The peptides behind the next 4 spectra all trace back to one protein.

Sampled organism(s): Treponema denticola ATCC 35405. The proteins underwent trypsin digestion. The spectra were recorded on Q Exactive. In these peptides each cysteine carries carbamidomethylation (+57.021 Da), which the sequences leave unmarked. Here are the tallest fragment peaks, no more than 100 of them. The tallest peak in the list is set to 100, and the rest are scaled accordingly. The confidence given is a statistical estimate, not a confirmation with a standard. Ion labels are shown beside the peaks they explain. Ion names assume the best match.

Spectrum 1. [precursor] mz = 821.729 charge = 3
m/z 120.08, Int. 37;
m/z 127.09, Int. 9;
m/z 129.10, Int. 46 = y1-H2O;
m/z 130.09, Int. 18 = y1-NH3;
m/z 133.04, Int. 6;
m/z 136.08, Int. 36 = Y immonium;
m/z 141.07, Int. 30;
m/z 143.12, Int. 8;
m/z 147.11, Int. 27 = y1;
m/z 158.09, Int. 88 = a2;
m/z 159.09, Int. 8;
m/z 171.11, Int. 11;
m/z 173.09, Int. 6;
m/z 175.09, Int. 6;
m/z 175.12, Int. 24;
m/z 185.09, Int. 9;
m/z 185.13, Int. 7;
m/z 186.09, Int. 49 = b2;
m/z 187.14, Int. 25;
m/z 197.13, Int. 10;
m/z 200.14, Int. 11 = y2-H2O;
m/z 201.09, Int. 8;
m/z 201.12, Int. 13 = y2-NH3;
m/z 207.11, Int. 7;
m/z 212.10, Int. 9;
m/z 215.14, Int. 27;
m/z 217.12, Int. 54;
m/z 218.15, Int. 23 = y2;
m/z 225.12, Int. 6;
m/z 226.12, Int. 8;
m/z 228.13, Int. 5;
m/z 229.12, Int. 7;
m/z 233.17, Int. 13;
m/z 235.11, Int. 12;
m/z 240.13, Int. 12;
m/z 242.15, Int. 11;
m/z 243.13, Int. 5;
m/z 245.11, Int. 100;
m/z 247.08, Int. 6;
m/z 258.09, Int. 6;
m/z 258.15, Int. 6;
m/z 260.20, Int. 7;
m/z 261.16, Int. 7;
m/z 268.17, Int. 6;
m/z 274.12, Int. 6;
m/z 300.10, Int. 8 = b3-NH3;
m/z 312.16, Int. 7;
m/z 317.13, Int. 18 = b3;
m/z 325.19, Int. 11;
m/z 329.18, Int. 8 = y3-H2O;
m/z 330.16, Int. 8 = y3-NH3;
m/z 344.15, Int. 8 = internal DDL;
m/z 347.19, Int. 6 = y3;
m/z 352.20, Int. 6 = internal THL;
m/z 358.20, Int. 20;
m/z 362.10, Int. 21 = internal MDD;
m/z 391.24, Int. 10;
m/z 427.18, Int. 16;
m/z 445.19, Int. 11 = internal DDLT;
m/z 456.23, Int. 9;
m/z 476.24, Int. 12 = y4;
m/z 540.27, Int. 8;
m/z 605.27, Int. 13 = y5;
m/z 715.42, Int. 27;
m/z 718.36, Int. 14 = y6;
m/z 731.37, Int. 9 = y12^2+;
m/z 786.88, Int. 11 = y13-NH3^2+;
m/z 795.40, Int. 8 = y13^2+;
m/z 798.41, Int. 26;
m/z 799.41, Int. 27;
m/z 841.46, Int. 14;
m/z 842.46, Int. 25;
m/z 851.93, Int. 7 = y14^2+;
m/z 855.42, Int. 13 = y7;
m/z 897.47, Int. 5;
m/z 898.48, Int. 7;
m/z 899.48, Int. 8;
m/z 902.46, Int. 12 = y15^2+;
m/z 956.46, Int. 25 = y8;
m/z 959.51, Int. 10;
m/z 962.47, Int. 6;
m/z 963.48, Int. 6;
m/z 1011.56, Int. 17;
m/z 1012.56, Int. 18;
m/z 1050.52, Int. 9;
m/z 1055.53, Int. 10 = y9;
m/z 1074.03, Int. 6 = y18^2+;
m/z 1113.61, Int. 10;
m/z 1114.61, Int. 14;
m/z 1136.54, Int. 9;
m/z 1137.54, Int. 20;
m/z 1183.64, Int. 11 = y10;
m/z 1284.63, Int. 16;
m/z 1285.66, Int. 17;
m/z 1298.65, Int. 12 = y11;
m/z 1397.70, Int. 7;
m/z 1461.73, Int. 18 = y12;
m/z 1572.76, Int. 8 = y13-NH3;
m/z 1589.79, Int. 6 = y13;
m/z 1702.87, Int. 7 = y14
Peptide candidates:
1) NAMDDLTLQYDKVTHLEEEAK [0.99]

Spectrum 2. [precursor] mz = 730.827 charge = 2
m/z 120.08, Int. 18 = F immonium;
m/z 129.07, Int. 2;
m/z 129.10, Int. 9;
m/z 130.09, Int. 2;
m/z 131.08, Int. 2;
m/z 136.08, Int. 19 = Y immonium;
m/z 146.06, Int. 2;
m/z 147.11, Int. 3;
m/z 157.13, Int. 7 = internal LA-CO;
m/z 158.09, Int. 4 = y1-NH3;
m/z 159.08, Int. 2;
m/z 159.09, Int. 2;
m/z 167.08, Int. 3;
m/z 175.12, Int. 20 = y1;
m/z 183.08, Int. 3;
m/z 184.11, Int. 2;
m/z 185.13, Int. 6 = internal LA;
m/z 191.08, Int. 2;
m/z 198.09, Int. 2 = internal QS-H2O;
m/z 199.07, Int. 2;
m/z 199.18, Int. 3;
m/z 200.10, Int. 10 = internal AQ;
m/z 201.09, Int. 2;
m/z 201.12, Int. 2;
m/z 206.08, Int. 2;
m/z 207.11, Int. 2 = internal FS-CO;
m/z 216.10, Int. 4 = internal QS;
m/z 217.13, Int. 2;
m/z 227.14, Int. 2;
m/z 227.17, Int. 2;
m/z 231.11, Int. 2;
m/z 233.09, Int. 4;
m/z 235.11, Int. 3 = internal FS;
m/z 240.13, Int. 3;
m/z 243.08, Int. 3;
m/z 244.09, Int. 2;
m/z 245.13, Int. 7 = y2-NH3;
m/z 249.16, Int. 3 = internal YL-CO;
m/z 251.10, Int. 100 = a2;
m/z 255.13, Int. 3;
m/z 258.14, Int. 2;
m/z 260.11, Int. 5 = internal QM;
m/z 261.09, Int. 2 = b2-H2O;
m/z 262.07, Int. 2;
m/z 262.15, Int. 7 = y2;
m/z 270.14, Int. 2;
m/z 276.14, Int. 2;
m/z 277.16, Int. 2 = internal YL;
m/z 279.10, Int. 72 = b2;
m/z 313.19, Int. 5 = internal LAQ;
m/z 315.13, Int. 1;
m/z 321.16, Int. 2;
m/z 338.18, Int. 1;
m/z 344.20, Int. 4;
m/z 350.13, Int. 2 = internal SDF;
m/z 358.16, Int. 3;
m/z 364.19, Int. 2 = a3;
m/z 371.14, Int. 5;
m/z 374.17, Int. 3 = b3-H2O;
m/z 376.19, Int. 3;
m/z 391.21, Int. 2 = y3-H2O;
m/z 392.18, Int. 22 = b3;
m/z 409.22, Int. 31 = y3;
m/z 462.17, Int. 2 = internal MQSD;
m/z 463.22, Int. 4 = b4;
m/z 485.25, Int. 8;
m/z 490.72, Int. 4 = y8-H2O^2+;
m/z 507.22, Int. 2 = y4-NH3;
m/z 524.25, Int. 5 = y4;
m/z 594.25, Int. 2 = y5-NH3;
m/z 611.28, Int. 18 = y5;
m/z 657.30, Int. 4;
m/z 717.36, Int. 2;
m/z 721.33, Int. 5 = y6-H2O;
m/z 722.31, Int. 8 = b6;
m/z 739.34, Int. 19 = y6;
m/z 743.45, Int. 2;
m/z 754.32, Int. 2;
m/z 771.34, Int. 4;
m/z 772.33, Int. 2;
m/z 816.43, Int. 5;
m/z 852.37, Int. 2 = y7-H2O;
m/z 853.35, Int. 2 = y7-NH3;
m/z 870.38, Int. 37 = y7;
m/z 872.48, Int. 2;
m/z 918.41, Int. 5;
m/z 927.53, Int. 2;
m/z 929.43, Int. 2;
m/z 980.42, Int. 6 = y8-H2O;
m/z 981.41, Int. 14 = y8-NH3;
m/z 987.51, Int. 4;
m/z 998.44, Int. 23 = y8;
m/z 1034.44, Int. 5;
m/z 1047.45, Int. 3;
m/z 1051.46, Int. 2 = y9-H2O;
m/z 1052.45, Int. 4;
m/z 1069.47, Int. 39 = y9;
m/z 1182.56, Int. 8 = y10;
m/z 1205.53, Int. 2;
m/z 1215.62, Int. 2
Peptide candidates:
1) DYLAQMQSDFSR [0.99]

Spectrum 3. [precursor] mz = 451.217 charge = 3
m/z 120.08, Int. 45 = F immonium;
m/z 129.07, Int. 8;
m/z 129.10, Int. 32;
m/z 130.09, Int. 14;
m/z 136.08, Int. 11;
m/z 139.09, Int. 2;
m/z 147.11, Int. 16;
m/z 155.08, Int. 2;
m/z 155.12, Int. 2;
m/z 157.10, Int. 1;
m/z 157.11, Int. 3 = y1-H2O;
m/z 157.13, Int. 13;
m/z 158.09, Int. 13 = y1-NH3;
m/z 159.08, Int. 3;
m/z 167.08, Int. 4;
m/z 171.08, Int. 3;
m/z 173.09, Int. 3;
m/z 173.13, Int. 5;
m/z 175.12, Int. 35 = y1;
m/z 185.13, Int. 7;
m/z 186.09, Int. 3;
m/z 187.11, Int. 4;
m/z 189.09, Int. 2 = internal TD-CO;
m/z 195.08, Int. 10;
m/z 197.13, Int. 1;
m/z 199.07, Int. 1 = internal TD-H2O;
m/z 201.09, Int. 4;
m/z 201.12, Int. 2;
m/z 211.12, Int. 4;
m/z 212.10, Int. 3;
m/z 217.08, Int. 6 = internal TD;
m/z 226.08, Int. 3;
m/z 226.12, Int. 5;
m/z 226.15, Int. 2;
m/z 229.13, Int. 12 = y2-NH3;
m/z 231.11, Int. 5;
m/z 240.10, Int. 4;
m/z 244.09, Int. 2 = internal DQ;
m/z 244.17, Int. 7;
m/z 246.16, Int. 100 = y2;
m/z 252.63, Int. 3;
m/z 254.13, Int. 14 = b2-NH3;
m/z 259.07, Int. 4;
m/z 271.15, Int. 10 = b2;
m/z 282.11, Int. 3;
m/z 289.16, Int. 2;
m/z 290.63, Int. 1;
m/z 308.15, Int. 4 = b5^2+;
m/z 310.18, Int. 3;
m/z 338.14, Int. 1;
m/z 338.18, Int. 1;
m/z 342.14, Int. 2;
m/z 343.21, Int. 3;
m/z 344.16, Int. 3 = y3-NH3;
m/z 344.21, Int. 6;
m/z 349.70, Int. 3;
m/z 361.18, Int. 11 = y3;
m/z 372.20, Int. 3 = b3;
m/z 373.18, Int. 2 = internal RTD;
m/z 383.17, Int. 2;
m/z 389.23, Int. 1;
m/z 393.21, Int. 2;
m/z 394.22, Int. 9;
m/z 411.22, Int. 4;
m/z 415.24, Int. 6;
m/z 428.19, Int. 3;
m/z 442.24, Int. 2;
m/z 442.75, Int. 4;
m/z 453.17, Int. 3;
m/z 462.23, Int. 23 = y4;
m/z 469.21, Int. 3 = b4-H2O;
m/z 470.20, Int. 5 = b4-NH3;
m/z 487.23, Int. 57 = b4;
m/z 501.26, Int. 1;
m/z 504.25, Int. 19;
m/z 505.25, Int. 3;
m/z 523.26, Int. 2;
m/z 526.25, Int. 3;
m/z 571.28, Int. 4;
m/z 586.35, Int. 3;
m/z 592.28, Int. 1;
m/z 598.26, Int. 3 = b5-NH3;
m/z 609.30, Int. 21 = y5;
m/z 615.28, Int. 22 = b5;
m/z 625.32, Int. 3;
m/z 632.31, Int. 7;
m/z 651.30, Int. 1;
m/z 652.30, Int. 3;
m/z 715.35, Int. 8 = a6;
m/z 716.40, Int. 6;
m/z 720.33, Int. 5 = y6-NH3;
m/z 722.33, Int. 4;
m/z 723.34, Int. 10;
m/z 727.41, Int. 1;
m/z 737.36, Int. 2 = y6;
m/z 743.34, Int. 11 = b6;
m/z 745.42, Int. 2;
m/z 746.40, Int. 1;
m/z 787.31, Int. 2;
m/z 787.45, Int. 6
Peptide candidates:
1) NRTDQQFTDAR [0.99]

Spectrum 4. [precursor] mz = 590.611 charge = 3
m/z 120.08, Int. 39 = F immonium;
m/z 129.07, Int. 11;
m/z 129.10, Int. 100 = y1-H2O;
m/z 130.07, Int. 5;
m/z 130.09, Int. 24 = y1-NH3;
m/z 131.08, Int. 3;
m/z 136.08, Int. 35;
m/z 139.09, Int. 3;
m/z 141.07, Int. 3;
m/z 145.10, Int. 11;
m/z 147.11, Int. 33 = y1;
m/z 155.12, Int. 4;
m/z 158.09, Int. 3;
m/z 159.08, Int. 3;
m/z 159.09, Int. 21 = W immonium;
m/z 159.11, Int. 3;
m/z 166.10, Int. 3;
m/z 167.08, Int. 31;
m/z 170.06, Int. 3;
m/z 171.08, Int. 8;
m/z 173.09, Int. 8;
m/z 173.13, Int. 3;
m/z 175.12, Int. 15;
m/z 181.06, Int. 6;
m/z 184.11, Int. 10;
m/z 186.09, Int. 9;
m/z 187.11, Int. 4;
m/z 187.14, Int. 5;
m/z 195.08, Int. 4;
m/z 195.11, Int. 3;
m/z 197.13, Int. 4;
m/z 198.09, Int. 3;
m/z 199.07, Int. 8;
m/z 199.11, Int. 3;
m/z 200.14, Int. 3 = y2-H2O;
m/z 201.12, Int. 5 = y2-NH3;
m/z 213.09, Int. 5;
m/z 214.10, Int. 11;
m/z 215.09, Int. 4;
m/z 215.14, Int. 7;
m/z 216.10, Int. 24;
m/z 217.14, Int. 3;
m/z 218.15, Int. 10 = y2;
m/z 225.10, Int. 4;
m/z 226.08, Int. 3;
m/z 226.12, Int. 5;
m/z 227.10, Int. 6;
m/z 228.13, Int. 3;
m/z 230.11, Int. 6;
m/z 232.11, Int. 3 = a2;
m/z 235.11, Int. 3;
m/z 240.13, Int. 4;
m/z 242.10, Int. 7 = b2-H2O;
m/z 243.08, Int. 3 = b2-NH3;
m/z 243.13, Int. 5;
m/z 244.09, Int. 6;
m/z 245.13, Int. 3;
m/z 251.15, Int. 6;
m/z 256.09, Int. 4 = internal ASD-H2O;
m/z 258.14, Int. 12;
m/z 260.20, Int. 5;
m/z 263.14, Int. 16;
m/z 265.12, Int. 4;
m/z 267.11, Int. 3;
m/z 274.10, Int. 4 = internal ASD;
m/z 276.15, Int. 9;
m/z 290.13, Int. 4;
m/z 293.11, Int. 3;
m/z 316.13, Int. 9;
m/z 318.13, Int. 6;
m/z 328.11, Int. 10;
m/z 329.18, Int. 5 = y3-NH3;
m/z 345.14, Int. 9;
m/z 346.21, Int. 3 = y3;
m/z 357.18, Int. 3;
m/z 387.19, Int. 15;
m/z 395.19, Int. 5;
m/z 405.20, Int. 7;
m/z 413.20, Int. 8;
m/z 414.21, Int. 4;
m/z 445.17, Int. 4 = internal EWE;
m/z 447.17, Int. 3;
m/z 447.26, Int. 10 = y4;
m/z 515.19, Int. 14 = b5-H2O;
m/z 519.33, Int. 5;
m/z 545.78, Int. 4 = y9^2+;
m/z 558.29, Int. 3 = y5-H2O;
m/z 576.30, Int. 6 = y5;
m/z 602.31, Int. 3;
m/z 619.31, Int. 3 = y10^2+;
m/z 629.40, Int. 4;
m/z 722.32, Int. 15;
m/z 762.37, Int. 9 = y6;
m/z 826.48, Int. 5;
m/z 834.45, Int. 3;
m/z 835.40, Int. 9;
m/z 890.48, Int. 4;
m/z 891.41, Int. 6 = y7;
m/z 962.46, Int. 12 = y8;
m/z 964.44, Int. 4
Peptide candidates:
1) QMASDFKAEWETQAK [0.99]

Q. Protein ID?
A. Uncharacterized protein (TDE_2293, Q73KC5).

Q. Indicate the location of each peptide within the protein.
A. QMASDFKAEWETQAK (273-287), DYLAQMQSDFSR (288-299), NRTDQQFTDAR (633-643), NAMDDLTLQYDKVTHLEEEAK (823-843).

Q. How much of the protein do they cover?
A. Of 1081 residues, they cover 59 (5%).